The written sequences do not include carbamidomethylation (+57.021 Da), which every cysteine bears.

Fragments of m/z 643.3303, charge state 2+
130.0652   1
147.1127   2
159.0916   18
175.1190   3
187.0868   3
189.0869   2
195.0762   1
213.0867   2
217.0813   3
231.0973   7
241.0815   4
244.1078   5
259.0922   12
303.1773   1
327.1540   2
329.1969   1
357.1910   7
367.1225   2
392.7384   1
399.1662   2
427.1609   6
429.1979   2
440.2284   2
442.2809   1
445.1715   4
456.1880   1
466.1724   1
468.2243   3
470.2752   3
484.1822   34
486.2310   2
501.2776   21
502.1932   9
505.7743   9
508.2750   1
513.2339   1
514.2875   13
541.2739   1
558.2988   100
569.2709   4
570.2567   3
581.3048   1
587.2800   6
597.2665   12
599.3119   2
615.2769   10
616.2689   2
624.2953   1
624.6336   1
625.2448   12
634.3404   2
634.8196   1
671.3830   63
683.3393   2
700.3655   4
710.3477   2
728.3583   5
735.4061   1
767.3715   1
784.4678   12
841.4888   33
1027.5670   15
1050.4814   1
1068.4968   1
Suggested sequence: EEWGLLGPTQR
Est. probability: 99%
Error: -0.2 ppm | Intensity explained: 87% | Cleavages seen: 8 of 10 | Measured neutral mass: 1284.646 Da | Order not fixed by the main ion series: P8-T9
Fragment annotation:
* 558.2988 = y5
* 671.3830 = y6
* 484.1822 = b4-H2O
* 841.4888 = y8
* 501.2776 = y4
* 159.0916 = imm W
* 1027.5670 = y9
* 514.2875 = y9^2
* 784.4678 = y7
* 259.0922 = b2
* 597.2665 = b5-H2O
* 615.2769 = b5
* 502.1932 = b4
* 505.7743 = y9-NH3^2
* 357.1910 = int(WGL)
* 231.0973 = a2
* 587.2800 = a5
* 427.1609 = b3-H2O
* 728.3583 = b6
* 244.1078 = int(WG)
* 241.0815 = b2-H2O
* 700.3655 = a6
* 445.1715 = b3
* 175.1190 = y1
* 470.2752 = int(WGLL)
* 710.3477 = b6-H2O
* 486.2310 = int(EWGL)
* 541.2739 = y5-NH3
* 767.3715 = b7-H2O
* 303.1773 = y2
* 392.7384 = y7^2
* 634.8196 = prec-NH3^2

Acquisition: Recorded for this sample: run type: standard. Note that fragmentation was by HCD. The sample consists of synthetic peptides.